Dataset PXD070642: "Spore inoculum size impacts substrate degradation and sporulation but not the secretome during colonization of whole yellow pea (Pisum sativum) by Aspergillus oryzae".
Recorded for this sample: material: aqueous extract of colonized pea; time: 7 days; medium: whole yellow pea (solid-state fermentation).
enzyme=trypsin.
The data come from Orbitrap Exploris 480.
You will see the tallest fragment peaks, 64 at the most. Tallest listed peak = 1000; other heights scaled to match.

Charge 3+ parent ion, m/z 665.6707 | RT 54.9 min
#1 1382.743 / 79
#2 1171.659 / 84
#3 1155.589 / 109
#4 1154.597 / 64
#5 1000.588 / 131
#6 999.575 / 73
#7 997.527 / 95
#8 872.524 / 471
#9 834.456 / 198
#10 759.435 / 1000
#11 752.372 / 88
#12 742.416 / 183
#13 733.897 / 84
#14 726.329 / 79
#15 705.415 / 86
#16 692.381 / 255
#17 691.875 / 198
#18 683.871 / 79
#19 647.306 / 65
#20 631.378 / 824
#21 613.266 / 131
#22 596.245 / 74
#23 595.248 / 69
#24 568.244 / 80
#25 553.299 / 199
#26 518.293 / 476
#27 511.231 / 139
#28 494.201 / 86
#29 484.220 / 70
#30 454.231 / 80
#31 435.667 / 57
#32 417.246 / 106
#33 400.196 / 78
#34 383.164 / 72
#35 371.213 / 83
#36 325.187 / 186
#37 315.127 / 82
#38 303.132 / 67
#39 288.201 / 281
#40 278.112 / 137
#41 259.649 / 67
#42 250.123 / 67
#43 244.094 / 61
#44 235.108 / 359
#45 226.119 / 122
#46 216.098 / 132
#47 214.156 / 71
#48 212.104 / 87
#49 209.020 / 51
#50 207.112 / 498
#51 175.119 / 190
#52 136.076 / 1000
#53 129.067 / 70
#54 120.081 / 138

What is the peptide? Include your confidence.
AYYNTPNGNQLQITEIR, 99%

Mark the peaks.
* 136.076 = immonium Y
* 175.119 = y1+
* 207.112 = a2+
* 212.104 = internal PN
* 216.098 = internal NT
* 235.108 = b2+
* 259.649 = y4++
* 278.112 = internal YN
* 288.201 = y2+
* 371.213 = y6-H2O++
* 417.246 = y3+
* 494.201 = b4-H2O+
* 518.293 = y4+
* 595.248 = b5-H2O+
* 596.245 = b5-NH3+
* 613.266 = b5+
* 631.378 = y5+
* 691.875 = y12++
* 692.381 = y12++ iso1
* 742.416 = y6-NH3+
* 759.435 = y6+
* 872.524 = y7+
* 1000.588 = y8+
* 1171.659 = y10+
* 1382.743 = y12+

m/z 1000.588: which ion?
What appears at m/z 1000.588 is y8+, namely the last 8 residues (QLQITEIR), charge 1+.

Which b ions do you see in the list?
b2 and b5.

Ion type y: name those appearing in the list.
y1, y2, y3, y4, y5, y6, y7, y8, y10 and y12.